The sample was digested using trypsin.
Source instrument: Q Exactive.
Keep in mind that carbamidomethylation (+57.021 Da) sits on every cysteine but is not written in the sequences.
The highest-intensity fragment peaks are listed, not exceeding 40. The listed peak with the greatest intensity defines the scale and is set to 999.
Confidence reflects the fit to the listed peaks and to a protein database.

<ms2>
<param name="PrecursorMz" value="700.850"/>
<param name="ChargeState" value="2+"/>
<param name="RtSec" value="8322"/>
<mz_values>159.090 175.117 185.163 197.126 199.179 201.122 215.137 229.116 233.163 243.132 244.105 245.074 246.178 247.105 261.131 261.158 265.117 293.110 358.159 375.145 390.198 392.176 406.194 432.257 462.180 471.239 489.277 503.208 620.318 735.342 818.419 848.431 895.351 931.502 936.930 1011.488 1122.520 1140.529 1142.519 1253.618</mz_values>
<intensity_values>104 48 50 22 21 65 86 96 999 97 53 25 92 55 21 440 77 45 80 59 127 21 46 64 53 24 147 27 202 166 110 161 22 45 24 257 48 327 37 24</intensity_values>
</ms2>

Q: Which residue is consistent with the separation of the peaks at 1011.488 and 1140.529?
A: The gap comes to 129.041. The residue that fits is glutamate (E), residue mass 129.043.

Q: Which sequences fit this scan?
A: {"FLEYLDMGWVK": "high"}

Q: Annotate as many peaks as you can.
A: Imm-W = 159.090, int LD-CO = 201.122, int LE-CO = 215.137, int LD = 229.116, a2 = 233.163, int LE = 243.132, int GW = 244.105, y2 = 246.178, b2 = 261.158, int EY-CO = 265.117, int EY = 293.110, int MGW = 375.145, b3 = 390.198, int YLD = 392.176, int LEY = 406.194, y3 = 432.257, y4 = 489.277, y5 = 620.318, y6 = 735.342, y7 = 848.431, y8 = 1011.488, y9-H2O = 1122.520, y9 = 1140.529, y10 = 1253.618